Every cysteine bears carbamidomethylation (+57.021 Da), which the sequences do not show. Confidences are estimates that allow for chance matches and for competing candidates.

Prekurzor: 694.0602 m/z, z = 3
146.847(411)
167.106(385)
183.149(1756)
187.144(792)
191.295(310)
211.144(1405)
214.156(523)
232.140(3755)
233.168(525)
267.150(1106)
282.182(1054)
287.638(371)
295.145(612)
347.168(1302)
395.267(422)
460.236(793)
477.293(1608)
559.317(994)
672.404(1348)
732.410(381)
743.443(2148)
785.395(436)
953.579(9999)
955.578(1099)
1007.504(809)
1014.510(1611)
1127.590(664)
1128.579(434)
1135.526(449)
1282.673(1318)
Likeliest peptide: TTKEPIDTQIPLAILVN[Deamidated]GR (prob. 0.99)
Modifications: deamidation on N17
Theoretical neutral mass: 2079.1576 Da
Precursor mass error: +0.6 ppm
Explained intensity: 75%
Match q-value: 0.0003
Measured neutral mass: 2079.159 Da
Order not fixed by the main ion series: T1-E4, P5-D7, T8-Q9, P11-L12, L15-V16, G18-R19
Peaks accounted for: int PI-CO at 183.15 | int PI at 211.14 | y2 at 232.14 | int PLA at 282.18 | y3 at 347.17 | int IPLA at 395.27 | b4 at 460.24 | y9++ at 477.29 | y5 at 559.32 | y6 at 672.40 | y7 at 743.44 | b7 at 785.40 | y9 at 953.58 | b9 at 1014.51 | b10 at 1127.59

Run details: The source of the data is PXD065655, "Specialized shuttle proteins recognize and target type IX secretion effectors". Taxonomy: Flavobacterium johnsoniae. The sample: strain: CJ1827 (streptomycin-resistant derivative of ATCC 17061); material: cell lysate; medium: Casitone Yeast Extract (CYE); extract: anti-GFP co-immunoprecipitation after DSSO cross-linking. Cleaved with trypsin. Recorded on Q Exactive Plus. These are deconvoluted peaks, so an ion of higher charge, the precursor included, can appear at its 1+ m/z.